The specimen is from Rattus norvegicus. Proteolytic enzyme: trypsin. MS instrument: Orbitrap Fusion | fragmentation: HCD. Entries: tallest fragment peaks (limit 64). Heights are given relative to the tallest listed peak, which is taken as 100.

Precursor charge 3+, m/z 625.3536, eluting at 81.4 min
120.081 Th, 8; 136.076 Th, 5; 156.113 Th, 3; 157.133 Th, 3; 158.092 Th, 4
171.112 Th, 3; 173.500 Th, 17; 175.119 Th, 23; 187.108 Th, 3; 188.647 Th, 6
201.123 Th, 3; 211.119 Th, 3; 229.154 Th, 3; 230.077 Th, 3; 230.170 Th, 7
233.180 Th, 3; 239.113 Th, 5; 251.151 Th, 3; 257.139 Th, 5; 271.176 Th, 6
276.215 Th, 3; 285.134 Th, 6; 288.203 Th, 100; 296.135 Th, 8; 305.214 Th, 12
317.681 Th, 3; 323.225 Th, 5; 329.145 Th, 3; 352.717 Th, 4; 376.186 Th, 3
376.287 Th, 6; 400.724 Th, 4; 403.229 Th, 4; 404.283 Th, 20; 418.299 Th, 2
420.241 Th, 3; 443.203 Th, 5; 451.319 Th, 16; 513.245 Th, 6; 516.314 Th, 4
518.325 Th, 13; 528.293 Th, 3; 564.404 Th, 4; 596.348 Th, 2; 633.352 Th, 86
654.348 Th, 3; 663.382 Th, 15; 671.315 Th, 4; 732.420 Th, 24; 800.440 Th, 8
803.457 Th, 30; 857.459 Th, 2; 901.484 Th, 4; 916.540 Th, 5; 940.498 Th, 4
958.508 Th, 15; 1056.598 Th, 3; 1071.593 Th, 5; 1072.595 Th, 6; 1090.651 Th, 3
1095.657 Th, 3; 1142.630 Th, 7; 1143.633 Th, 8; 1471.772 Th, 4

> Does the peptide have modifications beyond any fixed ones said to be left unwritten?
Yes, specifically a TMTpro tag on the N-terminus.

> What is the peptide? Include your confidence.
* [TMTpro]-VNDVAIGTHFIDLR: 0.99

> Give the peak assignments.
immonium F: 120.08
y1-NH3: 158.09
internal VA: 171.11
y1: 175.12
internal TH-CO: 211.12
internal ND: 230.08
internal TH: 239.11
internal HF-CO: 257.14
y2-NH3: 271.18
internal HF: 285.13
y2: 288.20
internal GTH: 296.14
whole tag: 305.21
internal NDV: 329.15
internal FID: 376.19
a1: 376.29
y6++: 400.72
y3: 403.23
b1: 404.28
internal GTHF: 443.20
internal HFID: 513.25
y4: 516.31
b2: 518.33
b3: 633.35
y5: 663.38
b4: 732.42
y6: 800.44
b5: 803.46
y7: 901.48
b6: 916.54
y8-H2O: 940.50
y8: 958.51
b8-H2O: 1056.60
y9: 1071.59
y9 iso1: 1072.60
y10: 1142.63
y10 iso1: 1143.63

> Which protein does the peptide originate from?
Otoferlin (Otof, Q9ERC5), residues 520 to 533; the same sequence is also encoded elsewhere (other genes: 1).

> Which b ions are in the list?
b1, b2, b3, b4, b5 and b6.

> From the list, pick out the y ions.
y1, y2, y3, y4, y5, y6, y7, y8, y9 and y10.